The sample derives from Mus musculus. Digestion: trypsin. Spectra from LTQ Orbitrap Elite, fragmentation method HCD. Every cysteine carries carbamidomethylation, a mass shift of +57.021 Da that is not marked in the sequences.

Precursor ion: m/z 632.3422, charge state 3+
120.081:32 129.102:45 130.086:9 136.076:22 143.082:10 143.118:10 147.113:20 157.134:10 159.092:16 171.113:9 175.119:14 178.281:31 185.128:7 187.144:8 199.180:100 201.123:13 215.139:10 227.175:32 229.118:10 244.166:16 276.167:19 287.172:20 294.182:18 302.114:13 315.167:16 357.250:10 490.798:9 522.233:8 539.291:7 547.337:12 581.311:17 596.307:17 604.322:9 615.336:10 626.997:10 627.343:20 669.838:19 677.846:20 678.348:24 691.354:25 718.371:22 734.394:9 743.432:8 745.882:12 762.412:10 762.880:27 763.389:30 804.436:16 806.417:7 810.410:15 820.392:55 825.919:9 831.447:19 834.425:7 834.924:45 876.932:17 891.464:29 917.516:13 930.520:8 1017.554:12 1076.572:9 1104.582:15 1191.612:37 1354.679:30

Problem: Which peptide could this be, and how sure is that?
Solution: ILGSGIYSSSVLHGMVFK
Match probability: 0.99

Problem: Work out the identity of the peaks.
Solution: 147.11 [y1], 294.18 [y2], 581.31 [y5], 718.37 [y6], 831.45 [y7], 930.52 [y8], 1017.55 [y9], 1104.58 [y10], 1191.61 [y11], 596.31 [y11 2+], 1354.68 [y12], 677.85 [y12 2+], 734.39 [y13 2+], 806.42 [y15 2+], 834.92 [y16 2+], 891.46 [y17 2+], 227.18 [b2], 129.10 [y1-H2O], 130.09 [y1-NH3], 825.92 [y16-H2O 2+], 199.18 [a2], 143.12 [internal LG-CO], 171.11 [internal LG], 315.17 [internal LGSG], 120.08 [imm F], 136.08 [imm Y], 678.35 [y12 2+ iso1]